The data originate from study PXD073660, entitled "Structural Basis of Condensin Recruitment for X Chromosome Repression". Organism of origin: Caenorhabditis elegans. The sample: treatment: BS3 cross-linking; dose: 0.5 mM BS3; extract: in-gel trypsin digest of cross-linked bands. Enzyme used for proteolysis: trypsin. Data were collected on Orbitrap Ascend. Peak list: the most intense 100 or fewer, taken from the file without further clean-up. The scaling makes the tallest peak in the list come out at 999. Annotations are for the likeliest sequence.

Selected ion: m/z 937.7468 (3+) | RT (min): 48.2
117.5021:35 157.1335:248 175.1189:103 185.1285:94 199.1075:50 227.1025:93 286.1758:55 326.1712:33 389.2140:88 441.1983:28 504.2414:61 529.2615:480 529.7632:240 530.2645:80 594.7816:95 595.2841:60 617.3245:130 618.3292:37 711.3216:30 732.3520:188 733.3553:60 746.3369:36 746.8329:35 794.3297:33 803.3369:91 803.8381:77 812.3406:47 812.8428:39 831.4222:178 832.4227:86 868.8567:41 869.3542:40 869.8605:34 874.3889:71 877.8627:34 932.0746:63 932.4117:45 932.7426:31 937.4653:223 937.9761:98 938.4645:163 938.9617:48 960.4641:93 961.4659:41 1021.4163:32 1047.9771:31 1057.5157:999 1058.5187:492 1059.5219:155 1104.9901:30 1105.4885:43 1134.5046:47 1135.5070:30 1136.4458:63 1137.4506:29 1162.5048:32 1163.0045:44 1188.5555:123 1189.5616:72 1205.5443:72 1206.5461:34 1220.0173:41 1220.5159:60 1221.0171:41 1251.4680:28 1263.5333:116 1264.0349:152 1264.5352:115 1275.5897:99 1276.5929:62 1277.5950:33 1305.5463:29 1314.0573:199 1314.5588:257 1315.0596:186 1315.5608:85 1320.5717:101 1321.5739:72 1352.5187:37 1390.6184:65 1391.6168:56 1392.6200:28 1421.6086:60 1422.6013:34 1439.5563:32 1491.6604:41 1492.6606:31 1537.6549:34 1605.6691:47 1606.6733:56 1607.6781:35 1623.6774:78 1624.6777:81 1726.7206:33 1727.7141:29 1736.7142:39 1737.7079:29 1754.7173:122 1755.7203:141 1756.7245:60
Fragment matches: y1 +R 175.1189 | y3 +VD 389.2140 | y4 +D 504.2414 | y5 +L 617.3245 | y6 +D 732.3520 | y7 +V 831.4222 | y8 +E 960.4641 | y9 +P 1057.5157 | y9^2 529.2615 | y10 +M 1188.5555 | y10^2 594.7816 | y11 +S 1275.5897 | y12 +D 1390.6184 | y13 +T 1491.6604 | y13^2 746.3369 | y19^2 1104.9901 | y20^2 +D 1162.5048 | y21^2 +D 1220.0173 | y22^2 +S 1263.5333 | y23^2 +T 1314.0573 | b2 +AL 185.1285 | b3 +T 286.1758 | b8 874.3889 | b10 +PY 1134.5046 | b11 +A 1205.5443 | b12 +D 1320.5717 | b13 +T 1421.6086 | b15 +DS 1623.6774 | b15^2 812.3406 | b16 +M 1754.7173 | b16^2 877.8627 | b15-H2O 1605.6691 | b15-H2O^2 803.3369 | b16-H2O 1736.7142 | b16-H2O^2 868.8567 | a2 157.1335 | a16 1726.7206 | prec-NH3^3 932.0746 | int(PE-CO) 199.1075 | int(PE) 227.1025 | int(PEV) 326.1712 | int(PEVD) 441.1983 | y9^2 iso1 529.7632 | y9^2 iso2 530.2645 | y10^2 iso1 595.2841 | y5 iso1 618.3292 | y6 iso1 733.3553 | y13^2 iso1 746.8329 | b15-H2O^2 iso1 803.8381 | b15^2 iso1 812.8428 | y7 iso1 832.4227 | b16-H2O^2 iso1 869.3542 | b16-H2O^2 iso2 869.8605 | prec-NH3^3 iso1 932.4117 | prec-NH3^3 iso2 932.7426 | y8 iso1 961.4659 | y9 iso1 1058.5187 | y9 iso2 1059.5219 | y19^2 iso1 1105.4885 | b10 iso1 1135.5070 | y20^2 iso1 1163.0045 | y10 iso1 1189.5616 | b11 iso1 1206.5461 | y21^2 iso1 1220.5159 | y21^2 iso2 1221.0171 | y22^2 iso1 1264.0349 | y22^2 iso2 1264.5352 | y11 iso1 1276.5929 | y11 iso2 1277.5950 | y23^2 iso1 1314.5588 | y23^2 iso2 1315.0596 | y23^2 iso3 1315.5608 | b12 iso1 1321.5739 | y12 iso1 1391.6168 | y12 iso2 1392.6200 | b13 iso1 1422.6013 | y13 iso1 1492.6606 | b15-H2O iso1 1606.6733 | b15-H2O iso2 1607.6781 | b15 iso1 1624.6777 | a16 iso1 1727.7141 | b16-H2O iso1 1737.7079 | b16 iso1 1755.7203 | b16 iso2 1756.7245
Best candidate: ALTSDDDRPYADTDSMPEVDLDVDR
How sure: 99%
Chemical formula: C115H179N31O49S; Mass error: -0.1 ppm; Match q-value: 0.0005; Protein match: Chromosome condensation protein dpy-27 (dpy-27, P48996); Protein's organism: Caenorhabditis elegans; Measured neutral mass: 2810.219 Da